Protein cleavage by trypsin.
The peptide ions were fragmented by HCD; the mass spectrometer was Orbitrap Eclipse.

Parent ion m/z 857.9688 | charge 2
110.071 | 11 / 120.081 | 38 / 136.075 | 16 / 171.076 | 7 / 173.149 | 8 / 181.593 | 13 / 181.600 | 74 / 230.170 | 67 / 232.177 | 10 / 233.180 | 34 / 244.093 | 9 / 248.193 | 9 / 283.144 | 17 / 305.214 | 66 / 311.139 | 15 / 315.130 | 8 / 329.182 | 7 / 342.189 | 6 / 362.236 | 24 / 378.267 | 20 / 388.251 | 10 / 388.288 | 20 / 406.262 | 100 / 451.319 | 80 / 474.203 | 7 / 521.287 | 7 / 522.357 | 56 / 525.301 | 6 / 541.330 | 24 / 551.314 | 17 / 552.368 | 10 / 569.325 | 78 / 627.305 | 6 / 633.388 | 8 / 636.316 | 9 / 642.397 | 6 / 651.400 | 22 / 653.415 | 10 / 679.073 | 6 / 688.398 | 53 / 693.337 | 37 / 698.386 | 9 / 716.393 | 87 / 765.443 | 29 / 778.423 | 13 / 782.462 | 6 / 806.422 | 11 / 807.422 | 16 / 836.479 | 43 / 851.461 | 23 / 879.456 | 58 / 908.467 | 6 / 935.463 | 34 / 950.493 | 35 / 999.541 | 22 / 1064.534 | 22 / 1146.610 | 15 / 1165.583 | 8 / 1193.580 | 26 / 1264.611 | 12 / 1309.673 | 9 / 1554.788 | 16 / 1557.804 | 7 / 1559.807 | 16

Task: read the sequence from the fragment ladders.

The precursor ion at m/z 857.9688 carries charge 2+, so its neutral mass is 1713.923 Da.

y ladder (C-terminus first), start = water + proton (19.018):
y1 451.319: +432.301 = K(+304.21)
y2 522.357: +71.038 = A
y3 651.400: +129.043 = E
y4 765.443: +114.043 = N
y5 836.479: +71.036 = A
y6 999.541: +163.062 = Y
y7 1146.610: +147.069 = F
y8 1309.673: +163.063 = Y
Interval from the last y ion to the full peptide (MH+): 405.26 = T with the terminal +304.21

b ions in order from the N-terminus, measured from a proton (1.007):
b1 406.262: +405.255 = T with the terminal +304.21
b2 569.325: +163.063 = Y
b3 716.393: +147.068 = F
b4 879.456: +163.063 = Y
b5 950.493: +71.037 = A
b6 1064.534: +114.041 = N
b7 1193.580: +129.046 = E
b8 1264.611: +71.031 = A
From the last b ion to the whole peptide (MH+ - H2O): 432.31 = K(+304.21)

Record: peptide (tmtpro)-TYFYANEAK(tmtpro), matched; mass 1713.922 Da, calculated.

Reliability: 99%
Ion assignments: 451.319: y1 | 522.357: y2 | 651.400: y3 | 765.443: y4 | 836.479: y5 | 999.541: y6 | 1146.610: y7 | 1309.673: y8 | 406.262: b1 | 569.325: b2 | 716.393: b3 | 879.456: b4 | 950.493: b5 | 1064.534: b6 | 1193.580: b7 | 1264.611: b8 | 633.388: y3-H2O | 551.314: b2-H2O | 698.386: b3-H2O | 378.267: a1 | 541.330: a2 | 688.398: a3 | 851.461: a4 | 1165.583: a7 | 244.093: internal-NE | 283.144: internal-YF-CO | 311.139: internal-YF | 315.130: internal-ANE | 474.203: internal-YFY | 120.081: immonium F | 136.075: immonium Y | 305.214: cleaved tag